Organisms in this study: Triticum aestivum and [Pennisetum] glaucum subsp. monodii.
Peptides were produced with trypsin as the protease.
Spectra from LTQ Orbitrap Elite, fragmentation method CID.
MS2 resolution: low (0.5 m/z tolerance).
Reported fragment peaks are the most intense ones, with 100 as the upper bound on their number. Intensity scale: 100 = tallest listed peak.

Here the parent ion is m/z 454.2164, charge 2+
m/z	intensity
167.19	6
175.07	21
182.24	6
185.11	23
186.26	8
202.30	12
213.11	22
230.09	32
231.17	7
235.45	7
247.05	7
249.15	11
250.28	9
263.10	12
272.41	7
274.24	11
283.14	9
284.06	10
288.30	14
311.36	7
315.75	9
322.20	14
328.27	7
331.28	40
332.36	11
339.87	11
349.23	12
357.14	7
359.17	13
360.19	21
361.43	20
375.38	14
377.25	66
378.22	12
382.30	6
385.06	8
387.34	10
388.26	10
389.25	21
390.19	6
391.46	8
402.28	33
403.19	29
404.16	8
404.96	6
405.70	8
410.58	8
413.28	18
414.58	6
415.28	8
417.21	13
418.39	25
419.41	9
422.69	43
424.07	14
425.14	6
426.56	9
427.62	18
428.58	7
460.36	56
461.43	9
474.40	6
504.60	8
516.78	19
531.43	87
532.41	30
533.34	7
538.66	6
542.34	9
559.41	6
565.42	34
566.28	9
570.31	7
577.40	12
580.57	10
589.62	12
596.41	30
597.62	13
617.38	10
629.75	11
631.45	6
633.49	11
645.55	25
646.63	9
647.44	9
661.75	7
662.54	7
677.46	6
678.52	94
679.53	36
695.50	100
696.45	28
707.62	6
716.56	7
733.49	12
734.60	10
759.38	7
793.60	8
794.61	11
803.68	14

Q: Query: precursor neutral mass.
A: 906.418 Da, obtained as 2 × (m/z − 1.00728).

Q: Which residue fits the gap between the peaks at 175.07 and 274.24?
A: Gap of 99.17 observed, consistent with residue mass 99.07 for valine (V).

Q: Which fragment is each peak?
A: y1 (175.07), y2 (274.24), y3 (331.28), y4 (460.36), y5 (531.43), y6 (678.52), y7 (793.60), b2 (230.09), b3 (377.25), b5 (577.40), b7 (733.49), b2-NH3 (213.11), b3-H2O (359.17), b3-NH3 (360.19), b5-H2O (559.41), b6-NH3 (617.38), a2 (202.30), a3 (349.23), b3+i (378.22), y4+i (461.43), y5+i (532.41), y6+i (679.53)

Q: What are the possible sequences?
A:
  NDFAEGVR: 0.99

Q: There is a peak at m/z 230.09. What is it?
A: What appears at m/z 230.09 is b2, namely the first 2 residues (ND), charge 1+.

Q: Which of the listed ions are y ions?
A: y1, y2, y3, y4, y5, y6 and y7.

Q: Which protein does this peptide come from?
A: 3-hydroxyisobutyryl-CoA hydrolase (CFC21_109994, A0A9R1MM28, Triticum aestivum), residues 367 to 374.

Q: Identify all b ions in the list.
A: b2, b3, b5 and b7.